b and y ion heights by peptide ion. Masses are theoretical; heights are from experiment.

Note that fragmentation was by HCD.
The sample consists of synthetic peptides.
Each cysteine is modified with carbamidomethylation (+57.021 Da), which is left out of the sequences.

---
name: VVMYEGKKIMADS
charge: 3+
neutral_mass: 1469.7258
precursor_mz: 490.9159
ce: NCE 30
peaks:
  106.050: 12  # y1+
  199.144: 24  # b2+
  221.077: 10  # y2+
  292.114: 3  # y3+
  423.154: 4  # y4+
  425.229: 4  # y8++
  489.750: 7  # y9++
  571.282: 32  # y10++
  636.802: 100  # y11++
  664.333: 8  # y6+
  686.336: 44  # y12++
  792.428: 2  # y7+
  849.450: 15  # y8+
  978.492: 13  # y9+
  1141.556: 10  # y10+

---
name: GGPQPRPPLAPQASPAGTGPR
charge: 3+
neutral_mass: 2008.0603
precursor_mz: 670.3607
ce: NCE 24
peaks:
  297.161: 6  # b6++
  328.180: 8  # y7++
  340.162: 5  # b4+
  371.696: 3  # y8++
  450.756: 1  # b9++
  486.275: 13  # b10++
  487.262: 2  # y5+
  519.770: 100  # y11++
  534.801: 6  # b11++
  555.289: 6  # y12++
  558.299: 2  # y6+
  593.315: 3  # b6+
  598.830: 11  # b12++
  634.349: 15  # b13++
  655.352: 33  # y7+
  677.865: 15  # b14++
  708.883: 3  # y15++
  742.384: 20  # y8+
  813.421: 22  # y9+
  835.460: 25  # y17++
  900.505: 10  # b9+
  941.480: 5  # y10+
  971.542: 70  # b10+
  1038.533: 10  # y11+
  1196.653: 1  # b12+
  1267.691: 1  # b13+
  1354.723: 2  # b14+

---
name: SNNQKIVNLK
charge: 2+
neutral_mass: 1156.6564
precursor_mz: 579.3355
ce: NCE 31
peaks:
  147.113: 100  # y1+
  202.082: 27  # b2+
  260.197: 30  # y2+
  316.125: 11  # b3+
  374.240: 24  # y3+
  444.184: 8  # b4+
  473.308: 28  # y4+
  478.798: 27  # y8++
  535.819: 7  # y9++
  586.392: 31  # y5+
  685.363: 20  # b6+
  714.487: 27  # y6+
  784.431: 14  # b7+
  842.546: 10  # y7+
  898.474: 11  # b8+
  956.589: 11  # y8+
  1011.558: 8  # b9+

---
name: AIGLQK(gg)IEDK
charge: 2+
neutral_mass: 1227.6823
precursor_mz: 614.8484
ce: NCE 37
peaks:
  147.113: 20  # y1+
  185.128: 43  # b2+
  242.150: 60  # b3+
  262.140: 38  # y2+
  355.234: 4  # b4+
  391.182: 21  # y3+
  483.293: 2  # b5+
  484.282: 20  # b8++
  494.277: 8  # y7++
  504.266: 41  # y4+
  746.404: 59  # y5+
  874.463: 35  # y6+
  987.547: 18  # y7+
  1044.568: 100  # y8+

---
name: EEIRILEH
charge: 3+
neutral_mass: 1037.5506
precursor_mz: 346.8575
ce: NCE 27
peaks:
  156.077: 100  # y1+
  285.119: 14  # y2+
  334.198: 89  # y5++
  390.740: 37  # y6++
  398.203: 17  # y3+
  455.261: 6  # y7++
  754.446: 7  # b6+

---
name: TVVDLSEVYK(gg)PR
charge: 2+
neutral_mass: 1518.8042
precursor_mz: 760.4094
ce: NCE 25
peaks:
  175.119: 8  # y1+
  201.123: 43  # b2+
  272.172: 55  # y2+
  300.192: 15  # b3+
  415.219: 27  # b4+
  514.310: 33  # y3+
  528.303: 19  # b5+
  615.335: 16  # b6+
  660.351: 38  # y10++
  677.373: 59  # y4+
  776.441: 36  # y5+
  905.484: 45  # y6+
  992.516: 100  # y7+
  1105.600: 28  # y8+
  1220.627: 41  # y9+
  1248.647: 18  # b10+
  1319.695: 33  # y10+

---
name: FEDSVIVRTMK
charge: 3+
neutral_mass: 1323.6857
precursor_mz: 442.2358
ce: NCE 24
peaks:
  147.113: 5  # y1+
  277.118: 18  # b2+
  374.231: 5  # y6++
  392.145: 2  # b3+
  423.765: 7  # y7++
  467.281: 15  # y8++
  524.795: 100  # y9++
  535.302: 5  # y4+
  589.316: 62  # y10++
  634.370: 14  # y5+
  747.455: 19  # y6+
  846.523: 3  # y7+
  933.555: 2  # y8+

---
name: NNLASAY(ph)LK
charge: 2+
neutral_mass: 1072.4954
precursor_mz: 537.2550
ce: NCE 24
peaks:
  147.113: 2  # y1+
  229.093: 57  # b2+
  260.197: 3  # y2+
  342.177: 43  # b3+
  413.214: 10  # b4+
  423.212: 2  # y7++
  480.234: 2  # y8++
  500.246: 1  # b5+
  503.227: 8  # y3+
  574.264: 14  # y4+
  661.296: 69  # y5+
  732.333: 100  # y6+
  845.417: 40  # y7+
  959.460: 2  # y8+

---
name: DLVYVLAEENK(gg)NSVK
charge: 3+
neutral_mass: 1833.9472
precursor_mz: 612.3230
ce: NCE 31
peaks:
  147.113: 12  # y1+
  229.118: 100  # b2+
  246.181: 4  # y2+
  328.187: 25  # b3+
  333.213: 6  # y3+
  447.256: 19  # y4+
  466.743: 1  # y7++
  491.250: 5  # b4+
  531.265: 7  # y8++
  566.783: 21  # y9++
  590.318: 2  # b5+
  623.325: 42  # y10++
  672.859: 25  # y11++
  689.394: 9  # y5+
  754.391: 30  # y12++
  803.437: 17  # y6+
  803.925: 13  # y13++
  932.480: 21  # y7+
  1061.522: 34  # y8+
  1132.559: 45  # y9+
  1245.643: 26  # y10+
  1344.712: 5  # y11+

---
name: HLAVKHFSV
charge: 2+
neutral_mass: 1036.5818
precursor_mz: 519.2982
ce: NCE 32
peaks:
  118.086: 5  # y1+
  205.118: 14  # y2+
  251.150: 100  # b2+
  322.187: 14  # b3+
  343.708: 6  # b6++
  352.187: 7  # y3+
  417.243: 55  # b7++
  421.256: 14  # b4+
  450.769: 3  # y8++
  460.759: 21  # b8++
  489.246: 39  # y4+
  549.351: 12  # b5+
  617.341: 18  # y5+
  686.410: 4  # b6+
  716.409: 8  # y6+
  787.446: 66  # y7+
  900.530: 23  # y8+

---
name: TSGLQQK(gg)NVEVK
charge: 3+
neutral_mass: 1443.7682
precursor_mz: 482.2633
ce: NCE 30
peaks:
  147.113: 77  # y1+
  189.087: 80  # b2+
  246.108: 19  # b3+
  246.181: 100  # y2+
  359.193: 13  # b4+
  375.224: 53  # y3+
  415.740: 10  # y6++
  474.292: 36  # y4+
  479.769: 8  # y7++
  486.249: 7  # b8++
  487.251: 14  # b5+
  535.783: 47  # b9++
  543.799: 27  # y8++
  588.335: 96  # y5+
  600.341: 34  # y9++
  628.852: 71  # y10++
  672.367: 96  # y11++
  830.473: 57  # y6+
  958.532: 59  # y7+
  1070.559: 10  # b9+
  1086.590: 23  # y8+